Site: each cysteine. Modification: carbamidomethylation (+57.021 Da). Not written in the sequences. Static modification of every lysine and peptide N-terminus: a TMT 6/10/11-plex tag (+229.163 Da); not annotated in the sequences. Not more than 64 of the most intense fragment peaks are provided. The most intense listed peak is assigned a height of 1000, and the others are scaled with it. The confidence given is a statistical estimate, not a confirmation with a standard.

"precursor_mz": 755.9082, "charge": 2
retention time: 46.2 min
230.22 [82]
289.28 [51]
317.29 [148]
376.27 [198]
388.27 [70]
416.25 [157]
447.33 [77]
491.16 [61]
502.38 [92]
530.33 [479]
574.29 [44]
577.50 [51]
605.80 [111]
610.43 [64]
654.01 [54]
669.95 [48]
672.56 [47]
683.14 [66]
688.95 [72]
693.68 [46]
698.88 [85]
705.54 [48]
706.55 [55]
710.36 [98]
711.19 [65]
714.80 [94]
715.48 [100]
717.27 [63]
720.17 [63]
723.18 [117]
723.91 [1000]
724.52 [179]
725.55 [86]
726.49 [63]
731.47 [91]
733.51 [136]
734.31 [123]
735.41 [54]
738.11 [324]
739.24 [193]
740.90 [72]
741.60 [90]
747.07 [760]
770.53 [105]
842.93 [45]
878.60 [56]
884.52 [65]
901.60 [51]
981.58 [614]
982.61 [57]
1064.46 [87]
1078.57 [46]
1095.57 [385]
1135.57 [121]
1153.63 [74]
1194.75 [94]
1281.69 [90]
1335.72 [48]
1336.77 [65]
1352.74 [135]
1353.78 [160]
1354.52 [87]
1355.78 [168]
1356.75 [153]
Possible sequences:
* SVNPNCYAK, near certain, 99%
PTMs: only the fixed ones | Calculated mass: 1509.8015 Da | Intensity explained: 42% | Bond coverage: 7 of 8 | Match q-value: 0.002 | Termini: one end was not made by the enzyme | Order not shown by the fragments: P4-N5
Annotated peaks: precursor-18^2 at 747.07; y6 at 981.58; b3 at 530.33; y7 at 1095.57; y1 at 376.27; b2 at 416.25; b1 at 317.29; b8 at 1135.57; y4 at 770.53; y8 at 1194.75; a3 at 502.38; b7 at 1064.46; y2 at 447.33; a2 at 388.27; y3 at 610.43; y6 M+1 at 982.61; a1 at 289.28; b6 at 901.60; y7-17 at 1078.57

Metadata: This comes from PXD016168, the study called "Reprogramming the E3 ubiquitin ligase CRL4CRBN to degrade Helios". The origin of the sample is Homo sapiens. Sample details: run type: fraction series; strain: Jurkat; material: cells; health: T-cell acute lymphoblastic leukemia cell line; time: 4 hours; tmt channels: vehicle (DMSO) x3, ALV1 1 µM, ALV2 1 µM; fraction: 19. Protease for the digest: trypsin. These are CID spectra acquired on Orbitrap Fusion Lumos. Fragment m/z values are accurate only to about 0.5.